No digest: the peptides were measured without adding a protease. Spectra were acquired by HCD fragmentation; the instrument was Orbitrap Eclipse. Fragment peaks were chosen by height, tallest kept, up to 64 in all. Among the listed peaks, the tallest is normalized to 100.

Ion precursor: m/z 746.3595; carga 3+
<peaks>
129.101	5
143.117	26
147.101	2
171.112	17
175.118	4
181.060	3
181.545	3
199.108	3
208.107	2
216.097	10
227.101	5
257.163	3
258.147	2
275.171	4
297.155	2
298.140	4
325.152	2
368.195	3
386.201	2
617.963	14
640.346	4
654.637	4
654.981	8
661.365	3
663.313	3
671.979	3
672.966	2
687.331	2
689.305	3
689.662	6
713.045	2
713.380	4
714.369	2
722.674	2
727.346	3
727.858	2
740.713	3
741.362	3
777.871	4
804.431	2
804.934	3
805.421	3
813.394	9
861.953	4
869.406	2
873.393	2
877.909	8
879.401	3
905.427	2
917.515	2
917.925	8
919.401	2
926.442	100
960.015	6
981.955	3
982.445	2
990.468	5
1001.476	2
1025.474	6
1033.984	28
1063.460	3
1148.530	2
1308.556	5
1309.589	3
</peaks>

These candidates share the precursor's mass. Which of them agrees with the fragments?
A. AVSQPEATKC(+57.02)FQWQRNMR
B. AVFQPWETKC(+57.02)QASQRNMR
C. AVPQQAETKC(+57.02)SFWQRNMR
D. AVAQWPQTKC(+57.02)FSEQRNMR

A - AVSQPEATKC(+57.02)FQWQRNMR. Matched b and y ions: 12 for A, 3 for B, 3 for C and 3 for D.

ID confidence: high
Peaks accounted for: a2 143.117 | b2 171.112 | y1 175.118 | internal-PE-CO 199.108 | internal-SQ 216.097 | internal-PE 227.101 | b3 258.147 | internal-PEA 298.140 | b4-H2O 368.195 | b4 386.201 | y9^2 663.313 | y5-NH3 687.331 | y16^3 689.662 | y10^2 727.346 | y11^2 777.871 | y12^2 813.394 | y13-NH3^2 869.406 | y13^2 877.909 | y14-NH3^2 917.925 | y14^2 926.442 | y15-NH3^2 981.955 | y15^2 990.468 | y7-NH3 1001.476 | y16-NH3^2 1025.474 | y16^2 1033.984 | y8-NH3 1148.530 | y9-NH3 1308.556